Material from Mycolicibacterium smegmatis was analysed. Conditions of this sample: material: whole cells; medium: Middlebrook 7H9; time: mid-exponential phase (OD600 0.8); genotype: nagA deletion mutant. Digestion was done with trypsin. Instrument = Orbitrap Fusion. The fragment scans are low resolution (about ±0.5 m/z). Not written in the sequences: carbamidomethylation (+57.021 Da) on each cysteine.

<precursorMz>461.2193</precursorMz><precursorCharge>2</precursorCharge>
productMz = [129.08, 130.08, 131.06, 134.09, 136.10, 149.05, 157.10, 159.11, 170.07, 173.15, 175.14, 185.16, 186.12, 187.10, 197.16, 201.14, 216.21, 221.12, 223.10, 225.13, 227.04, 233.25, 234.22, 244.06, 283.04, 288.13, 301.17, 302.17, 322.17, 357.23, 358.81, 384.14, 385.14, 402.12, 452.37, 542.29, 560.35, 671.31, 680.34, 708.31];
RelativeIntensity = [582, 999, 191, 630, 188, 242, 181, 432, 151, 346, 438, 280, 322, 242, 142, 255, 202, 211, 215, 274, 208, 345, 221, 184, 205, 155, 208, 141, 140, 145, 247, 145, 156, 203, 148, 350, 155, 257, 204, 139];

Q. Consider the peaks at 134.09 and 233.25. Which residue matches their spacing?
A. A residue mass of 99.07, that of valine (V), matches the observed gap of 99.16.

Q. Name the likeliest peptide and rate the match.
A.
1. GKDTWTVD, 98%

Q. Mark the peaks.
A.
134.09: y(1)
159.11: W immonium
233.25: y(2)
186.12: b(2)
671.31: b(6)-H2O
301.17: b(3)
402.12: b(4)
385.14: b(4)-NH3
560.35: a(5)
452.37: prec-H2O++
384.14: b(4)-H2O